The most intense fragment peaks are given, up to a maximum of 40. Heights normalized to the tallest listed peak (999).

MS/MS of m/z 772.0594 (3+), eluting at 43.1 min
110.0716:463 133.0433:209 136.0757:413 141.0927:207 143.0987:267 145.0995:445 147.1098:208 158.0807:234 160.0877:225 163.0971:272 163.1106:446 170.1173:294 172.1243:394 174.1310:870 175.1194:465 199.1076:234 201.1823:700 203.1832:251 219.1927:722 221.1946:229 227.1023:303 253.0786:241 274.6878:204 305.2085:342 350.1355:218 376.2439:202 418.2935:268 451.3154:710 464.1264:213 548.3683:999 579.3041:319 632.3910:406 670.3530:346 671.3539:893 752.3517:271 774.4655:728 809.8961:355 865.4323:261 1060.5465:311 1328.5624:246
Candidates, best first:
1. [iTRAQ8plex]-AM[Oxidation]NDLC[Carbamidomethyl]GMDLVPEPK[iTRAQ8plex] (secure)
Monoisotopic mass: 2313.1628 Da
Mass error: -2.8 ppm
Intensity explained: 29%
Assignments: 133.0433 -> immonium C(cam); 274.6878 -> y2^2+; 305.2085 -> cleaved tag; 376.2439 -> b1; 451.3154 -> y1; 464.1264 -> int. C[Carbamidomethyl]GMD; 548.3683 -> y2; 752.3517 -> b4; 774.4655 -> y4; 865.4323 -> b5; 1328.5624 -> b9

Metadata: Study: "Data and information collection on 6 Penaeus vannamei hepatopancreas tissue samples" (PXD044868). Sample: Penaeus vannamei. For digestion, trypsin was used. The data come from Q Exactive HF.